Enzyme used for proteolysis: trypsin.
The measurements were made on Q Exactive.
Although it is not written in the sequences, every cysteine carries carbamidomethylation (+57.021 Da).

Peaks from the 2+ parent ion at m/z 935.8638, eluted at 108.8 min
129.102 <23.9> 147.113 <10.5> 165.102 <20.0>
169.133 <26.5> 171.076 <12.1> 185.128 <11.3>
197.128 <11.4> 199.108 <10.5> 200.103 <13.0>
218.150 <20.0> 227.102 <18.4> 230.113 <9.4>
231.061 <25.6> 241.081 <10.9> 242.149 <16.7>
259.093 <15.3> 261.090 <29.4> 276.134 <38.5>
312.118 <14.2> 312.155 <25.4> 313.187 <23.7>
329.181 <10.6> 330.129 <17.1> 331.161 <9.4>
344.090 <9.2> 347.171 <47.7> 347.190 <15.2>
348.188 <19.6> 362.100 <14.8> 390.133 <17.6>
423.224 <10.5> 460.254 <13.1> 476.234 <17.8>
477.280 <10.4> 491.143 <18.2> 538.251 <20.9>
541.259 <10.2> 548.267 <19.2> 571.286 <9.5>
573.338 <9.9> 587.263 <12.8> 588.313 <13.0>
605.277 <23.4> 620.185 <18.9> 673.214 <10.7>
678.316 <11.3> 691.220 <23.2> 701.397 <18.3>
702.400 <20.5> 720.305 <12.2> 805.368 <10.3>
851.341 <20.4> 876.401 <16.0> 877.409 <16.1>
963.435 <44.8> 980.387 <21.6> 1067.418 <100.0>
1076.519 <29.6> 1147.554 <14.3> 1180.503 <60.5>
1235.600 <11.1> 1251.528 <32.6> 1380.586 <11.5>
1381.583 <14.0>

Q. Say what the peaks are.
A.
147.113,y1 +K
218.150,y2 +A
347.190,y3 +E
476.234,y4 +E
605.277,y5 +E
720.305,y6 +D
851.341,y7 +M
980.387,y8 +E
1067.418,y9 +S
1180.503,y10 +L
1251.528,y11 +A
1380.586,y12 +E
231.061,b2 +DD
362.100,b3 +M
491.143,b4 +E
620.185,b5 +E
691.220,b6 +A
129.102,y1-H2O
329.181,y3-H2O
587.263,y5-H2O
344.090,b3-H2O
673.214,b6-H2O
312.118,int. EEA-H2O
330.129,int. EEA
390.133,int. MEE
1381.583,y12 isotope

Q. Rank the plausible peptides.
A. DDMEEALSEMDEEEAK
ID confidence: 99%
Next best: -

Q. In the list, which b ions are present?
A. b2, b3, b4, b5 and b6.

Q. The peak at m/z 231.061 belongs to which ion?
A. The signal at m/z 231.061 corresponds to b2, namely the first 2 residues (DD), charge 1+.

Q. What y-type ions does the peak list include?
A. y1, y2, y3, y4, y5, y6, y7, y8, y9, y10, y11 and y12.

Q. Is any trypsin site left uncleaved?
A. None present.